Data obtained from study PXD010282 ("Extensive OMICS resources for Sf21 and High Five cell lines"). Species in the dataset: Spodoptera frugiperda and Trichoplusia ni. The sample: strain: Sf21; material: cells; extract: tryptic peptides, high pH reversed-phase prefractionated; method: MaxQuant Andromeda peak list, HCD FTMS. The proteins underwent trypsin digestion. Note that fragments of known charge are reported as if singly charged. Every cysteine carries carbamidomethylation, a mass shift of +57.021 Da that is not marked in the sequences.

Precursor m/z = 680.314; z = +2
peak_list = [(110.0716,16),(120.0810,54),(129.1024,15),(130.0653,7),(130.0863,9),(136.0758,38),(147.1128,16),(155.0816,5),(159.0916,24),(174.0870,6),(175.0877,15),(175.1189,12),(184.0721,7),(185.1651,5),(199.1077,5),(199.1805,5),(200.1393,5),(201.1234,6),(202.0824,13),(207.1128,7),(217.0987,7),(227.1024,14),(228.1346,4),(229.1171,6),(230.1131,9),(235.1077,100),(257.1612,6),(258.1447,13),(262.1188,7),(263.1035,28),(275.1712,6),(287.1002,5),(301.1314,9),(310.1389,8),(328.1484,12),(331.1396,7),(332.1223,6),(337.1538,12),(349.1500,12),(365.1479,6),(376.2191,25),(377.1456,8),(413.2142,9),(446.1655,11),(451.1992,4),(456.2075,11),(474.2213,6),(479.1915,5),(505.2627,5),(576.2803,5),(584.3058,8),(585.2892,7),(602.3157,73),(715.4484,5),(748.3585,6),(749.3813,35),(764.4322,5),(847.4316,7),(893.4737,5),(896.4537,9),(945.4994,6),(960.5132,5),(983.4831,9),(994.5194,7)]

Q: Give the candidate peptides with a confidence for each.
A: {"DFNSFFPETQK": "confident, 99%"}

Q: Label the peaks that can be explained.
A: 120.0810 is immonium F, 129.1024 is y1-H2O, 130.0863 is y1-NH3, 147.1128 is y1, 174.0870 is internal NS-CO, 184.0721 is internal NS-H2O, 199.1077 is internal PE-CO, 202.0824 is internal NS, 227.1024 is internal PE, 230.1131 is internal TQ, 235.1077 is a2, 257.1612 is y2-H2O, 258.1447 is y2-NH3, 262.1188 is internal FN, 263.1035 is b2, 275.1712 is y2, 310.1389 is internal PET-H2O, 328.1484 is internal PET, 349.1500 is a3, 376.2191 is y3, 377.1456 is b3, 446.1655 is b4-H2O, 456.2075 is internal PETQ, 505.2627 is y4, 584.3058 is y5-H2O, 585.2892 is y5-NH3, 602.3157 is y5, 749.3813 is y6, 896.4537 is y7, 983.4831 is y8

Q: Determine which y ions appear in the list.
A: y1, y2, y3, y4, y5, y6, y7 and y8.

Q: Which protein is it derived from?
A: Ribosome assembly protein 1 (LOC118273875, A0A9R0EBM1, Spodoptera frugiperda), residues 387 to 397 (not unique: other genes encoding it, 1).

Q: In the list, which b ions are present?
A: b2 and b3.

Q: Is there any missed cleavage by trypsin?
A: The peptide contains none.